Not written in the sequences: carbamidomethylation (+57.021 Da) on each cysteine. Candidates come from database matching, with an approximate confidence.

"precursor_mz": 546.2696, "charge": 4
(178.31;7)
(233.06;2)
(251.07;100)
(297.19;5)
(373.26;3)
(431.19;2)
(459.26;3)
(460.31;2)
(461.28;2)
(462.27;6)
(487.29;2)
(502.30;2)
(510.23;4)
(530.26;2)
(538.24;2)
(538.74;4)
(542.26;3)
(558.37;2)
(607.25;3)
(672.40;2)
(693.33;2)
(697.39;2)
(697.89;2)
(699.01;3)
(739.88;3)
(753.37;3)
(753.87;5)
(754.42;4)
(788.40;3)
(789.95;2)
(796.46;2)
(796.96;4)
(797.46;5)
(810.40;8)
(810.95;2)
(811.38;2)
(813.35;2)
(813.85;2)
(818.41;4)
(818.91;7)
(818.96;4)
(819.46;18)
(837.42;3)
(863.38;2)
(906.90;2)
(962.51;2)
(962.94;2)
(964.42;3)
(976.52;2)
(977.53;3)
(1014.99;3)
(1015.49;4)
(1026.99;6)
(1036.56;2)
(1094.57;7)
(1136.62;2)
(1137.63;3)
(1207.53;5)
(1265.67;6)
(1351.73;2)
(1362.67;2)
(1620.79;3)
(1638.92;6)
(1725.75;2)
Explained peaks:
739.88  y13^2
788.40  y14^2 +P
558.37  z5
976.52  z9
837.42  z15^2
1014.99  z18^2 +EPE
607.25  b5
510.23  c4
1207.53  c10
813.35  c14^2
962.94  c17^2 +VSL
1026.99  c18^2 +K
460.31  z4+H
977.53  z9+H
813.85  c14^2 iso1
1015.49  z18^2 iso1
Possible sequences:
1. HEPENPPPYEEAMSVSLKK - fairly confident, 90%
Modifications: none
Molecular formula: C96H148N24O32S
Theoretical neutral mass: 2181.0412 Da
Mass error: +3.7 ppm
Explained intensity: 15%
Organism: Homo sapiens
Order not fixed by the main ion series: E2-E4, P7-E10, E11-S14, V15-L17

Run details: Taxonomy: Homo sapiens. The proteins underwent trypsin digestion. Mass spectrometer Orbitrap Fusion Lumos, fragmentation EThcD.